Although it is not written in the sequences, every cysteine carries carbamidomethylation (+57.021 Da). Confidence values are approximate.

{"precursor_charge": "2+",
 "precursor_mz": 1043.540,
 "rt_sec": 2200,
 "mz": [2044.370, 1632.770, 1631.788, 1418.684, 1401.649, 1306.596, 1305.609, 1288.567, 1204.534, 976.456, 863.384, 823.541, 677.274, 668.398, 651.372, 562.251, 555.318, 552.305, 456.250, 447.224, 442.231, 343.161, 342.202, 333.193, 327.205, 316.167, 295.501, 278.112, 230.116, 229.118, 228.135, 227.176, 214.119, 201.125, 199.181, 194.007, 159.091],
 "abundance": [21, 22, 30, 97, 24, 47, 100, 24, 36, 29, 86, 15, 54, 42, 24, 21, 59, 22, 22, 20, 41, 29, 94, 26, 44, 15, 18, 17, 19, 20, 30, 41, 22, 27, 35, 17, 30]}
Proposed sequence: ILDINVITNNISVDDNADK, probability 0.99
Molecular formula: C88H148N24O34
Specificity: one end was not made by the enzyme
Order taken from the database: N5-V6, S12-V13, N16-K19
Peak annotations: 199.181 = a2+, 201.125 = internal-IS, 214.119 = internal-NV, 227.176 = b2+, 228.135 = internal-IN, 229.118 = internal-LD, 327.205 = internal-INV, 342.202 = b3+, 343.161 = internal-DIN, 442.231 = internal-DINV, 447.224 = y4+, 456.250 = internal-LDIN, 552.305 = b5-NH3+, 562.251 = y5+, 651.372 = b6-NH3+, 668.398 = b6+, 677.274 = y6+, 863.384 = y8+, 976.456 = y9+, 1204.534 = y11+, 1288.567 = y12-NH3+, 1305.609 = y12+, 1401.649 = y13-NH3+, 1418.684 = y13+, 1631.788 = y15+

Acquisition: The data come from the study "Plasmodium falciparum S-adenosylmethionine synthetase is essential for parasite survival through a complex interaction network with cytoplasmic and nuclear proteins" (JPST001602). Sample conditions: organism: Plasmodium falciparum; strain: NF54; extract: streptavidin pull-down of biotinylated proteins; method: nanoLC-MS/MS Orbitrap Exploris 480 DDA positive mode. Cleaved with trypsin. Fragment ions were generated by HCD.